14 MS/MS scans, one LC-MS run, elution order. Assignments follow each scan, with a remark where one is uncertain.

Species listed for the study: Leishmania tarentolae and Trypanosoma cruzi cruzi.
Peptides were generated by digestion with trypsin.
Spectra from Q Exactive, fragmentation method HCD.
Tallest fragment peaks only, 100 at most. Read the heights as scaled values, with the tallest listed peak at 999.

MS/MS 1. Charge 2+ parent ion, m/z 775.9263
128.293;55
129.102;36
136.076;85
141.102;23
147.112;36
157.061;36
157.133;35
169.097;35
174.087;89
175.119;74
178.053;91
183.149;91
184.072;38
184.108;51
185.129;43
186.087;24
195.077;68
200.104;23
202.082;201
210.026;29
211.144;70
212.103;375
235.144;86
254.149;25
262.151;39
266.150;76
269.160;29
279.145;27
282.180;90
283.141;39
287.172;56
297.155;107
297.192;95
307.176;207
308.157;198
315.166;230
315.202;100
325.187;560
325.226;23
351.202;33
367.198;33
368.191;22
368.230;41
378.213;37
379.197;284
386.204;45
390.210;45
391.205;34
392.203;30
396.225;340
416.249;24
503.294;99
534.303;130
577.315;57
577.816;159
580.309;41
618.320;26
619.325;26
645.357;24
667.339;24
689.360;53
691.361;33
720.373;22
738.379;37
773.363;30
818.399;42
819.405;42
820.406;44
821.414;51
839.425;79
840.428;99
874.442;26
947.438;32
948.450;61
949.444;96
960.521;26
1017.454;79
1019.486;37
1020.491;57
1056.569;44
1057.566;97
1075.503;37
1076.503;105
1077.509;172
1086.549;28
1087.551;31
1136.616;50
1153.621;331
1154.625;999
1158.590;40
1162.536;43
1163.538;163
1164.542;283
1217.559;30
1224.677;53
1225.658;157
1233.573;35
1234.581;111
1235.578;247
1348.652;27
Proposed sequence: NPLAPPATAAASATPAK picked at isotope +2 - 99%
Elemental formula: C68H113N19O22 | Explained intensity: 50% | Cleavages seen: 8 of 16 | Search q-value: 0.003 | Residues the ladder does not order: N1-P2, P6-A10, A11-A13, P15-A16
Ion assignments: y1-H2O = 129.102, y1 = 147.112, a2 = 184.108, b2-NH3 = 195.077, b2 = 212.103, internal APP = 266.150, internal PLA = 282.180, a3 = 297.192, b3-H2O = 307.176, b3-NH3 = 308.157, internal ATAA = 315.166, y3 = 315.202, b3 = 325.187, internal PPAT = 367.198, a4 = 368.230, b4-H2O = 378.213, b4-NH3 = 379.197, b4 = 396.225, y4 = 416.249, y13 2+ = 577.315, y13 2+ isotope = 577.816, y7 = 645.357, y12 = 1056.569, y12 isotope = 1057.566, y13 = 1153.621, y13 isotope = 1154.625

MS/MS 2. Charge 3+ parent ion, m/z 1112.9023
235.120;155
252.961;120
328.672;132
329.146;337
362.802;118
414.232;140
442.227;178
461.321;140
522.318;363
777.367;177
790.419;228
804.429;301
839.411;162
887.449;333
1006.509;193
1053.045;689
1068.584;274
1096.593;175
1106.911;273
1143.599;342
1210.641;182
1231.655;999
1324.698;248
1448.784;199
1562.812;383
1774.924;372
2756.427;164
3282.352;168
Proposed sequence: AAADLPHKDQALPPHPQSHNAAASTSSLPHLR picked at isotope +1 - 90%
Elemental formula: C144H227N47O45 | Explained intensity: 67% | Cleavages seen: 9 of 31 | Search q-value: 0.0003 | Residues the ladder does not order: A1-D4, P6-K8, D9-L12, P13-H15, P16-H19, A23-L28, P29-R32
Ion assignments: internal PH = 235.120, b4 = 329.146, a5 = 414.232, b5 = 442.227, y4 = 522.318, b8 = 804.429, y17 2+ = 887.449, b19 2+ = 1006.509, y20 2+ = 1053.045, y10 = 1068.584, precursor-NH3 3+ = 1106.911, y12 = 1210.641, b12 = 1231.655, y13 = 1324.698, b15 = 1562.812

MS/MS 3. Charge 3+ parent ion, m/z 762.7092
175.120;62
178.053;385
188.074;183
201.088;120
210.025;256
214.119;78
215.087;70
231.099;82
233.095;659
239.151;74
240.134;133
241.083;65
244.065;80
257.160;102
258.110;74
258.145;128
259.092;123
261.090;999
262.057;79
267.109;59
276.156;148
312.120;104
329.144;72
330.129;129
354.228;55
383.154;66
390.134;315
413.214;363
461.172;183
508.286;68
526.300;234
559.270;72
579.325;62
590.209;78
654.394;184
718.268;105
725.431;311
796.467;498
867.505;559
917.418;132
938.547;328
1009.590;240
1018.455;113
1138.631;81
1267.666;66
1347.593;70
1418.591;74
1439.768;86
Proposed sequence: MEEAEQKATEEAAAAAKLHEK picked at isotope +1 - 99%
Elemental formula: C95H157N27O36S | Explained intensity: 82% | Cleavages seen: 18 of 20 | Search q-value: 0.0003 | Residues the ladder does not order: M1-E2, E20-K21
Ion assignments: internal EA = 201.088, internal AAA = 214.119, internal TE = 231.099, a2 = 233.095, internal EE-H2O = 241.083, internal QK = 257.160, internal EQ = 258.110, y2-H2O = 258.145, internal EE = 259.092, b2 = 261.090, internal HE = 267.109, y2 = 276.156, internal EEA-H2O = 312.120, internal AEQ = 329.144, internal EEA = 330.129, b3 = 390.134, y3 = 413.214, b4 = 461.172, y4-H2O = 508.286, y4 = 526.300, b5 = 590.209, y5 = 654.394, b6 = 718.268, y6 = 725.431, y7 = 796.467, y8 = 867.505, b8 = 917.418, y9 = 938.547, y10 = 1009.590, b9 = 1018.455, y11 = 1138.631, y12 = 1267.666, b12 = 1347.593, b13 = 1418.591, y14 = 1439.768

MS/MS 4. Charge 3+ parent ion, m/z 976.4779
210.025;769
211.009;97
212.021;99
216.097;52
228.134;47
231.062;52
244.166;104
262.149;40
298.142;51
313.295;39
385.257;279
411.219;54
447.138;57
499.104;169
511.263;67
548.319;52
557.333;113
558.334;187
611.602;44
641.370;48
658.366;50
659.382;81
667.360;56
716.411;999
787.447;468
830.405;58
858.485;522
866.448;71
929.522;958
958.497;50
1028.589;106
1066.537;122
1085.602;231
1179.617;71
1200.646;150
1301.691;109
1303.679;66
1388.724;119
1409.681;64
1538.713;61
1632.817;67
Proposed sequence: STKGHGVAQAELDDESTDGVAAAPAYPLR picked at isotope +1 - 99%
Elemental formula: C124H196N36O46 | Explained intensity: 68% | Cleavages seen: 17 of 28 | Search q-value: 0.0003 | Residues the ladder does not order: S1-H5, G6-V7, A8-Q9, A10-E11, P24-A25, P27-R29
Ion assignments: internal GVA = 228.134, internal DD = 231.062, y3 = 385.257, internal DDES = 447.138, b5 = 511.263, y4 = 548.319, b7 = 667.360, y6 = 716.411, y7 = 787.447, y8 = 858.485, b9 = 866.448, y9 = 929.522, y10 = 1028.589, b11 = 1066.537, y11 = 1085.602, b12 = 1179.617, y12 = 1200.646, y13 = 1301.691, y14 = 1388.724, b14 = 1409.681, b15 = 1538.713

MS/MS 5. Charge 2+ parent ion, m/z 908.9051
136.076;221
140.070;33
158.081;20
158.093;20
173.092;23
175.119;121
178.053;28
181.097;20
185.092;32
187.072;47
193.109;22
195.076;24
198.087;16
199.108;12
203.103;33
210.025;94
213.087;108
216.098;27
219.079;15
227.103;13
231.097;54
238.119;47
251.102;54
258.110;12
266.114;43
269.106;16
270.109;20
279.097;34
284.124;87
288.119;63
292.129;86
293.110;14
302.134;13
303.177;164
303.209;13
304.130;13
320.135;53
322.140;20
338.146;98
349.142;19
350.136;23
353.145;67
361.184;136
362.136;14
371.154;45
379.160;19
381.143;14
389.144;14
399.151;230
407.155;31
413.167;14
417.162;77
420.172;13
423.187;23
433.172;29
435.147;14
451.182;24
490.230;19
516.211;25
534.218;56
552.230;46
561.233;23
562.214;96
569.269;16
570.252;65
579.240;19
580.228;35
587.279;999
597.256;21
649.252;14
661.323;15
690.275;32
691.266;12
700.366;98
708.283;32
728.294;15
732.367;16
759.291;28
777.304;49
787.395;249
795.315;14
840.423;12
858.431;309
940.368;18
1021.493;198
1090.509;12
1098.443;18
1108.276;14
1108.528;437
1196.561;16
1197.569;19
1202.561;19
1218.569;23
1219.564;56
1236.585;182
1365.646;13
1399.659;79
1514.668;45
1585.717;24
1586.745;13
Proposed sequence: ETADYQSYASIPEGER picked at isotope +1 - 99%
Elemental formula: C77H114N20O31 | Explained intensity: 78% | Cleavages seen: 13 of 15 | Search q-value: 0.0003 | Residues the ladder does not order: E1-T2, G14-E15
Ion assignments: imm. Y = 136.076, y1-NH3 = 158.093, internal TA = 173.092, y1 = 175.119, internal AD = 187.072, internal QS-H2O = 198.087, internal PE-CO = 199.108, a2 = 203.103, b2-H2O = 213.087, internal QS = 216.098, internal PE = 227.103, b2 = 231.097, internal SY = 251.102, internal TAD-H2O = 270.109, internal DY = 279.097, b3-H2O = 284.124, internal TAD = 288.119, internal YQ = 292.129, b3 = 302.134, internal SYA-H2O = 304.130, internal SYA = 322.140, internal ADY = 350.136, y3 = 361.184, internal YQS = 379.160, b4-H2O = 399.151, internal DYQ = 407.155, internal PEGE = 413.167, b4 = 417.162, internal TADY = 451.182, y4 = 490.230, a5 = 552.230, b5-H2O = 562.214, y5-H2O = 569.269, y5-NH3 = 570.252, b5 = 580.228, y5 = 587.279, b6-H2O = 690.275, y6 = 700.366, b6 = 708.283, b7-H2O = 777.304, y7 = 787.395, b7 = 795.315, y8-H2O = 840.423, y8 = 858.431, b8-H2O = 940.368, y9 = 1021.493, y10-H2O = 1090.509, b10-H2O = 1098.443, y10 = 1108.528, y11-H2O = 1218.569, y11-NH3 = 1219.564, y11 = 1236.585, y12 = 1399.659, y13 = 1514.668, y14 = 1585.717

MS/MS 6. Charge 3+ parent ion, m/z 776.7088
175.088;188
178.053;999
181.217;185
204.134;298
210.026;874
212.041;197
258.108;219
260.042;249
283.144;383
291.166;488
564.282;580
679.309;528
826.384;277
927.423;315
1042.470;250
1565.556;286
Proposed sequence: FYQHRPSLASVDTFN(+0.98)AAMSGK - 90%
Elemental formula: C103H154N28O32S | Explained intensity: 49% | Cleavages seen: 6 of 20 | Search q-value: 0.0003 | Residues the ladder does not order: F1-D12, A16-M18, G20-K21
Ion assignments: y2 = 204.134, internal N(+0.98)AA = 258.108, a2 = 283.144, y3 = 291.166, y6 = 564.282, y7 = 679.309, y8 = 826.384, y9 = 927.423

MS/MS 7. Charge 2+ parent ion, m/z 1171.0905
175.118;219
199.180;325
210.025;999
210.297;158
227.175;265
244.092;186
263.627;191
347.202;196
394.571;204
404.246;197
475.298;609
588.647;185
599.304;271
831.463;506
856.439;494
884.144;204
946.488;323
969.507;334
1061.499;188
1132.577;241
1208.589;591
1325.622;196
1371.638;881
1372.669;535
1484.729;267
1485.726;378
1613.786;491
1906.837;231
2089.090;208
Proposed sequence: ILENEKEIYFDDLQDKATR picked at isotope +1 - 99%
Elemental formula: C103H162N26O36 | Explained intensity: 67% | Cleavages seen: 12 of 18 | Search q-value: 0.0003 | Residues the ladder does not order: E3-E5, L13-D15, A17-T18
Ion assignments: y1 = 175.118, a2 = 199.180, b2 = 227.175, internal EN = 244.092, y3 = 347.202, y4 = 475.298, b5 = 599.304, y7 = 831.463, b7 = 856.439, y8 = 946.488, b8 = 969.507, y9 = 1061.499, b9 = 1132.577, y10 = 1208.589, y11 = 1371.638, y12 = 1484.729, y12 isotope = 1485.726, y13 = 1613.786

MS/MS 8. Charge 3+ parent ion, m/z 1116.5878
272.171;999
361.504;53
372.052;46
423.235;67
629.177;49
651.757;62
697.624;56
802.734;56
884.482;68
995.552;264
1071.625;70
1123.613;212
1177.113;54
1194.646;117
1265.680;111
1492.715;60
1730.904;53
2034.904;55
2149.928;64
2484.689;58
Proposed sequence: TALHHQLLRPAVTEEAAGDAAAGAPVVALEDPR picked at isotope +1 - 60%
Ion assignments: y2 = 272.171, b4 = 423.235, b16 2+ = 884.482, y9 = 995.552, y11 = 1123.613, y12 = 1194.646, y13 = 1265.680

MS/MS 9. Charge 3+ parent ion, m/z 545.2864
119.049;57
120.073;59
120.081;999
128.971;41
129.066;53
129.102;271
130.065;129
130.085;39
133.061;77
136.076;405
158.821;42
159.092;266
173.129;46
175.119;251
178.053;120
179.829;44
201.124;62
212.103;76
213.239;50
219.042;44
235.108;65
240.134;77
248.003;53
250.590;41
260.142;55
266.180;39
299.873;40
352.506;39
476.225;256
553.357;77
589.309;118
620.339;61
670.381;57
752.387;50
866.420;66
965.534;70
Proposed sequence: KELGLEPNYLWDR picked at isotope +1 - 99%
Elemental formula: C75H113N19O22 | Explained intensity: 36% | Cleavages seen: 6 of 12 | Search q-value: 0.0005 | Residues the ladder does not order: K1-E6, W11-D12
Ion assignments: imm. Y = 136.076, imm. W = 159.092, y1 = 175.119, b2-H2O = 240.134, y3 = 476.225, y4 = 589.309, b6 = 670.381, y5 = 752.387, y6 = 866.420

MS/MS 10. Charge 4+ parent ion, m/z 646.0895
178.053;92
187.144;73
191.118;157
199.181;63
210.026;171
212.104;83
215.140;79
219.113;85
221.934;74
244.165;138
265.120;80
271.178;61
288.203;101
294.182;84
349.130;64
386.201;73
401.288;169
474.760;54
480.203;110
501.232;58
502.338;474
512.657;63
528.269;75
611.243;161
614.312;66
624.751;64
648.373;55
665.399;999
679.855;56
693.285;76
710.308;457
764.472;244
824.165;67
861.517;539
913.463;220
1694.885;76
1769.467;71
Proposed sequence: NPMHMVPTTLDKADAPPVYTLLR picked at isotope +1 - 90%
Elemental formula: C115H186N30O33S2 | Explained intensity: 71% | Cleavages seen: 10 of 22 | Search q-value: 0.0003 | Residues the ladder does not order: N1-P2, M3-H4, P7-P16, L22-R23
Ion assignments: internal TL-CO = 187.144, b2 = 212.104, internal TL = 215.140, internal YT = 265.120, y2-NH3 = 271.178, y2 = 288.203, internal PPV = 294.182, internal KADA = 386.201, y3 = 401.288, b4 = 480.203, y4 = 502.338, internal PTTLD = 528.269, b5 = 611.243, y5-NH3 = 648.373, y5 = 665.399, b6-NH3 = 693.285, b6 = 710.308, y6 = 764.472, y7 = 861.517

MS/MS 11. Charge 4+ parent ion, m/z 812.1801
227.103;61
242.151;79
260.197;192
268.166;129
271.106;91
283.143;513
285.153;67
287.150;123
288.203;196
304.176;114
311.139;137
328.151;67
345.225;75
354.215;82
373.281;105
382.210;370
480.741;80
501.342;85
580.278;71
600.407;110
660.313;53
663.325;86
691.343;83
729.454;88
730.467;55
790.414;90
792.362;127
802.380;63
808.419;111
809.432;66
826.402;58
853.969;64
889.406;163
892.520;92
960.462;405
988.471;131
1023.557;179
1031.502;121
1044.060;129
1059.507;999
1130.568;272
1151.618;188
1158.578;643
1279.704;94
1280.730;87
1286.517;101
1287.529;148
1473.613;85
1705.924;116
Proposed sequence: GGSSELDRSVAVPLGNPETVKQMYEVQILK picked at isotope +1 - 99%
Elemental formula: C141H234N38O47S | Explained intensity: 55% | Cleavages seen: 15 of 29 | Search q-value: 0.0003 | Residues the ladder does not order: G1-R8, P13-N16, P17-V20, L29-K30
Ion assignments: internal PE = 227.103, internal QI = 242.151, y2 = 260.197, internal AVP = 268.166, b4-H2O = 271.106, internal PET = 328.151, y3 = 373.281, internal PLGN = 382.210, y4 = 501.342, y5 = 600.407, y6 = 729.454, b8 = 802.380, b9 = 889.406, y7 = 892.520, b10 = 988.471, y8 = 1023.557, y18 2+ = 1044.060, b11 = 1059.507, y9 = 1151.618, b12 = 1158.578, y10 = 1279.704, y14 = 1705.924

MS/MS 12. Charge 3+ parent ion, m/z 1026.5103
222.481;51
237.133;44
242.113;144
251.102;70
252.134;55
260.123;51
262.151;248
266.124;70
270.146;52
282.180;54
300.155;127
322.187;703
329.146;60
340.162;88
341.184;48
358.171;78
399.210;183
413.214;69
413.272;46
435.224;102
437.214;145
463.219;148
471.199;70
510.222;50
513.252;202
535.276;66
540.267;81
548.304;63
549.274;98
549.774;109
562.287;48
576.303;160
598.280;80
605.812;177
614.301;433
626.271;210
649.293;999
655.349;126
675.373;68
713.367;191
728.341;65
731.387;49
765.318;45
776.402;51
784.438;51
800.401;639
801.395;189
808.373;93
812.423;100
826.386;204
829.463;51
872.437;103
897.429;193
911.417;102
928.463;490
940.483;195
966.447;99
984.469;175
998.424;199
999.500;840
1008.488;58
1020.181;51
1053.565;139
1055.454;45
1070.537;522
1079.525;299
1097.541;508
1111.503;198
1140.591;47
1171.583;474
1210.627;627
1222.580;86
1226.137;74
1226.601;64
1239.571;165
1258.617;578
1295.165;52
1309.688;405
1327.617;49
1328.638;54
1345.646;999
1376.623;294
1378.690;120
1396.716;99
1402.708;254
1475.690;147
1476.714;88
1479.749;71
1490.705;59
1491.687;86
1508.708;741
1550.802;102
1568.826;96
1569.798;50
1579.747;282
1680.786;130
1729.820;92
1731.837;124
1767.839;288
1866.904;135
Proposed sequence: GTGAAMHSIASLIVSTAYSSTAAQSVTNHSR picked at isotope +1 - 99%
Elemental formula: C128H210N40O46S | Explained intensity: 66% | Cleavages seen: 23 of 30 | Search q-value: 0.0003 | Residues the ladder does not order: G1-A5, M6-H7, S8-I9, S30-R31
Ion assignments: internal STA-H2O = 242.113, internal YS = 251.102, internal STA = 260.123, y2 = 262.151, b5-H2O = 340.162, b5 = 358.171, y3 = 399.210, b6-H2O = 471.199, y4 = 513.252, b12-H2O 2+ = 540.267, b12 2+ = 549.274, b12 2+ isotope = 549.774, a7 = 598.280, b13 2+ = 605.812, y5 = 614.301, b7 = 626.271, b14 2+ = 655.349, y6 = 713.367, y7 = 800.401, b9-H2O = 808.373, b9 = 826.386, b10 = 897.429, y8-NH3 = 911.417, y8 = 928.463, b11-H2O = 966.447, b11 = 984.469, y9 = 999.500, precursor-H2O 3+ = 1020.181, y10 = 1070.537, b12-H2O = 1079.525, b12 = 1097.541, y11 = 1171.583, b13 = 1210.627, y24 2+ = 1226.137, y12 = 1258.617, b14 = 1309.688, y13-H2O = 1327.617, y13-NH3 = 1328.638, y13 = 1345.646, b15 = 1396.716, b16-H2O = 1479.749, y14-H2O = 1490.705, y14-NH3 = 1491.687, y14 = 1508.708, b17-H2O = 1550.802, b17 = 1568.826, y15 = 1579.747, y16 = 1680.786, y17 = 1767.839, y18 = 1866.904

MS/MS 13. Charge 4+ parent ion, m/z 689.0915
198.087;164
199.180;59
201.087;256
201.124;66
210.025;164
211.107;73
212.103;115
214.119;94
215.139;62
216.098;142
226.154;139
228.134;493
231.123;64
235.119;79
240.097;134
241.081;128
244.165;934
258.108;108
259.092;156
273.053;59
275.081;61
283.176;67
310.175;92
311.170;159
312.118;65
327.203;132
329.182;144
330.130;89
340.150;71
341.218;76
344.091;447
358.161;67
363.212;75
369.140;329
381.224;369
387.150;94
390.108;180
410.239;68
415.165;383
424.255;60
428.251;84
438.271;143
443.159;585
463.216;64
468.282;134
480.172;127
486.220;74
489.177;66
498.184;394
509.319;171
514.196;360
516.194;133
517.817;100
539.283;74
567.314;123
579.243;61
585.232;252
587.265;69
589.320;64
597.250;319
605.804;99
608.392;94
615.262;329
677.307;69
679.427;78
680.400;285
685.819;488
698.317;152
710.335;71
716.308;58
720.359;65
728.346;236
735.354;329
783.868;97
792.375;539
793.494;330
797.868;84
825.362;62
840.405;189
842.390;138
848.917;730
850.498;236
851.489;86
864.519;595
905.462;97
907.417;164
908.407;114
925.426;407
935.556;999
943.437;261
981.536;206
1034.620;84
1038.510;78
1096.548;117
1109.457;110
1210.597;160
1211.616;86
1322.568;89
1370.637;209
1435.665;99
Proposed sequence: EGAEEVLNTILNVC(+57.02)NDMGNAVKHPK picked at isotope +1 - 99%
Elemental formula: C115H190N34O40S2 | Explained intensity: 61% | Cleavages seen: 20 of 24 | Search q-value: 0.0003 | Residues the ladder does not order: E1-A3, G18-N19, P24-K25
Ion assignments: internal NT-H2O = 198.087, internal AE = 201.087, internal NV = 214.119, internal TI = 215.139, internal NT = 216.098, y2-H2O = 226.154, internal LN = 228.134, internal HP = 235.119, b3-H2O = 240.097, internal EE-H2O = 241.081, y2 = 244.165, b3 = 258.108, internal EE = 259.092, internal C(+57.02)N = 275.081, internal LNT-H2O = 311.170, internal AEE-H2O = 312.118, internal VLN = 327.203, internal LNT = 329.182, internal AEE = 330.130, internal EEV-H2O = 340.150, internal ILN = 341.218, internal EEV = 358.161, y3-H2O = 363.212, b4-H2O = 369.140, y3 = 381.224, b4 = 387.150, internal C(+57.02)ND = 390.108, internal VLNT = 428.251, internal VC(+57.02)ND = 489.177, b5-H2O = 498.184, y4 = 509.319, b5 = 516.194, a6 = 587.265, b6-H2O = 597.250, y11 2+ = 605.804, y5 = 608.392, b6 = 615.262, y12-NH3 2+ = 677.307, y6 = 679.427, y12 2+ = 685.819, b7-H2O = 710.335, b7 = 728.346, y13 2+ = 735.354, y14-NH3 2+ = 783.868, y14 2+ = 792.375, b8-NH3 = 825.362, y15-NH3 2+ = 840.405, b8 = 842.390, y15 2+ = 848.917, y8 = 850.498, y16 2+ = 905.462, b9-H2O = 925.426, b9 = 943.437, y9 = 981.536, b10-H2O = 1038.510, y10 = 1096.548, y11 = 1210.597, y12 = 1370.637

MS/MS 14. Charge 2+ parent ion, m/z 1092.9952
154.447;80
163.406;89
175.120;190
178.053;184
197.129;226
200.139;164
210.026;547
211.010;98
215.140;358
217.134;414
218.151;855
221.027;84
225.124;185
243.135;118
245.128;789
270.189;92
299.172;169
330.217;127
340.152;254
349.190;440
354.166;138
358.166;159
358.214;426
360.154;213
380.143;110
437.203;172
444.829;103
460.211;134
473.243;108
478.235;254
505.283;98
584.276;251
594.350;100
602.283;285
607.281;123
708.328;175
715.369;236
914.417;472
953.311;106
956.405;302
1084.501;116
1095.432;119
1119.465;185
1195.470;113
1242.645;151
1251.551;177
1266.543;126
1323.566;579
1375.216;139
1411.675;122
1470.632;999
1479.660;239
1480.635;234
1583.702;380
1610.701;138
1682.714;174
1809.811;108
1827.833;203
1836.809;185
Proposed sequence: ELDPFIFGFYPETEEMAK, carrying a sodium ion in place of a proton (+21.982 Da) at an undetermined site - 90%
Ion assignments: y2-H2O = 200.139, a2 = 215.140, internal PF-CO = 217.134, y2 = 218.151, b2-H2O = 225.124, b2 = 243.135, internal PF = 245.128, b3-H2O = 340.152, y3 = 349.190, b3 = 358.166, internal PFI = 358.214, internal DPF = 360.154, b4-H2O = 437.203, internal LDPF = 473.243, y4 = 478.235, internal PFIF = 505.283, b5-H2O = 584.276, b5 = 602.283, y5 = 607.281, y6 = 708.328, b6 = 715.369, y15 2+ = 914.417, y8 = 956.405, precursor-NH3 2+ = 1084.501, y9 = 1119.465, y10 = 1266.543, y11 = 1323.566, y12 = 1470.632, y13 = 1583.702, y15-H2O = 1809.811, y15 = 1827.833, b15 = 1836.809